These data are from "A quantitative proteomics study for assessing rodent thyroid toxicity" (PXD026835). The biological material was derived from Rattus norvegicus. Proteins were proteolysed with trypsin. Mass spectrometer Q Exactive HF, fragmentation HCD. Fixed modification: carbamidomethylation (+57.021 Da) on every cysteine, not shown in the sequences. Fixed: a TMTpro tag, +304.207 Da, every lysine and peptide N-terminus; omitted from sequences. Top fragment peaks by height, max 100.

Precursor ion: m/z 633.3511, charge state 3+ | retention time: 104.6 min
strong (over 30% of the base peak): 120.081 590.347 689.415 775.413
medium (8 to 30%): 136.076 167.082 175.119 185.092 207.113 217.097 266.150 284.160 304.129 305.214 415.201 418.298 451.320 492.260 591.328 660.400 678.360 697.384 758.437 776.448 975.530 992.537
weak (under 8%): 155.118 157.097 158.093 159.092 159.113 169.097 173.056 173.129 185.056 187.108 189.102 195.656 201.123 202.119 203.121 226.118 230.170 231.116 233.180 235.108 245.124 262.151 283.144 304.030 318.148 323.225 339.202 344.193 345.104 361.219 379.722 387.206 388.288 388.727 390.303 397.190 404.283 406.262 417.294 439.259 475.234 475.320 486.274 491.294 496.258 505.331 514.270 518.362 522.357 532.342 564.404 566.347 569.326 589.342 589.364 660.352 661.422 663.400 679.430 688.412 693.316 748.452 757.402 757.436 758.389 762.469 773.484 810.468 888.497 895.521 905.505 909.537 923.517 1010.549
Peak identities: 120.08 immonium F, 157.10 PS-CO internal, 158.09 y1-NH3, 159.11 VS-CO internal, 167.08 PS-H2O internal, 169.10 VS-H2O internal, 173.06 GD internal, 173.13 SI-CO internal, 175.12 y1, 185.09 PS internal, 187.11 VS internal, 201.12 SI internal, 203.12 VM-CO internal, 207.11 SF-CO internal, 217.10 SF-H2O internal, 231.12 VM internal, 235.11 SF internal, 245.12 y2-NH3, 262.15 y2, 266.15 PSV-H2O internal, 284.16 PSV internal, 305.21 intact tag, 318.15 SVM internal, 344.19 y3-NH3, 361.22 y3, 390.30 a1, 415.20 PSVM internal, 418.30 b1, 475.23 y4-NH3, 475.32 b2, 492.26 y4, 514.27 PSVMV internal, 590.35 b3, 591.33 y5, 660.35 y6-H2O, 661.42 a4, 678.36 y6, 689.42 b4, 748.45 a5, 757.40 y7-H2O, 758.39 y7-NH3, 758.44 b5-H2O, 775.41 y7, 776.45 b5, 888.50 y8, 895.52 a6, 905.51 b6-H2O, 923.52 b6, 975.53 y9, 992.54 b7-H2O, 1010.55 b7
Candidates, best first:
1. IGDVSFSIPSVMVSR (high, 99%)
PTMs: only the fixed ones | Elemental formula: C78[13C]7H141N19[15N]2O25S | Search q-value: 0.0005 | Observed mass: 1897.031 Da | Peptide ends: one end was not made by the enzyme | Order not shown by the fragments: none